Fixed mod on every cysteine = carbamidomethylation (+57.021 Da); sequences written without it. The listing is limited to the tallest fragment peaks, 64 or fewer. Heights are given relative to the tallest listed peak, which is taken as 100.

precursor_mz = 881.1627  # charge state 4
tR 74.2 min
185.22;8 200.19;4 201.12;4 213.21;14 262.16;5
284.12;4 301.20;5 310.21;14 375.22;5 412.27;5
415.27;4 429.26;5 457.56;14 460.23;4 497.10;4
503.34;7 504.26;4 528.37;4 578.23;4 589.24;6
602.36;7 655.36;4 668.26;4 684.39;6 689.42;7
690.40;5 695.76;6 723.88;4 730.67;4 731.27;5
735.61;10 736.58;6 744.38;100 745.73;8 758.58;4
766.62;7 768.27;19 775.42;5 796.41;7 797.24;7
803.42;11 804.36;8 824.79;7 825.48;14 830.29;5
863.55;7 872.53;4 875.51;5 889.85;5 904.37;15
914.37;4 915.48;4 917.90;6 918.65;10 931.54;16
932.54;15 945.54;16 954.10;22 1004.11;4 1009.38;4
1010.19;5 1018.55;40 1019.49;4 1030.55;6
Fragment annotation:
m/z 768.27: b13++
m/z 931.54: y8
m/z 803.42: y7
m/z 804.36: y7 isotope
m/z 503.34: y4
m/z 689.42: y6
m/z 602.36: y5
m/z 917.90: b16++
m/z 1030.55: y9
m/z 375.22: y3
m/z 262.16: y2
m/z 415.27: b4
m/z 578.23: b5
Candidate peptides:
* GGYHYYHNLETQAGGWAEPPDFVQNSVQLSR selected as M+1 (prob. 40%)
* GGYHYYHN(deam)LETQAGGWAEPPDFVQNSVQLSR (prob. 30%)
* GGYHYYHNLETQ(deam)AGGWAEPPDFVQNSVQLSR (prob. 10%)
* GGYHYYHNLETQAGGWAEPPDFVQN(deam)SVQLSR (prob. 5%)
* something else (prob. 15%)
From protein: Ras GTPase-activating-like protein IQGAP1 (Iqgap1, Q9JKF1); Taxon: Mus musculus

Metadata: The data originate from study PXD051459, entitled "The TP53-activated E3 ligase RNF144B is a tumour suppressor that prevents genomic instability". The sample was obtained from Mus musculus. Sample conditions: material: oncogene-expressing (E1A, HRas G12V) mouse embryonic fibroblasts; genotype: Rnf144b knockdown (shRNA); medium: DMEM with 10% FBS. The sample was digested using trypsin. Instrument: Orbitrap Eclipse (fragmentation by HCD). The fragment scans are low resolution (about ±0.5 m/z).